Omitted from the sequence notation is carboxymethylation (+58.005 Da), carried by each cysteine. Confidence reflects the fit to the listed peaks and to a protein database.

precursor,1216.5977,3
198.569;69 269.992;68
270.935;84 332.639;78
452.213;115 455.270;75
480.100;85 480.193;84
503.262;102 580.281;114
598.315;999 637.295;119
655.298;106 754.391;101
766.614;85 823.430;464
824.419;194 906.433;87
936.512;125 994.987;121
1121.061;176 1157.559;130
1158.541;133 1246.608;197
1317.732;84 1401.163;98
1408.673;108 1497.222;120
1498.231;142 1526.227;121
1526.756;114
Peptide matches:
1) TGDAGPVGPPGPPGPPGPPGPPSAGFDFSFLPQPPQEK	possible
Neutral mass: 3646.771 Da
Annotation: 452.213: internal-PPQE, 503.262: internal-PPGPPG, 580.281: b7-H2O, 598.315: y5, 637.295: b8-H2O, 655.298: b8, 823.430: y7, 906.433: b11, 936.512: y8, 994.987: y18++, 1157.559: b14, 1408.673: b17, 1497.222: y30++

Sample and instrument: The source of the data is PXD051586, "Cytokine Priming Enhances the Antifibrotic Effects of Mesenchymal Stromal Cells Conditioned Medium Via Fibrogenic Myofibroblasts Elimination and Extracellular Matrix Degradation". Sample from Homo sapiens. Sample conditions: strain: adipose-derived mesenchymal stromal cells; material: conditioned medium; treatment: none (resting); extract: proteins retained on 3 kDa filter. The proteins were cleaved with trypsin. Instrument used: Orbitrap Fusion.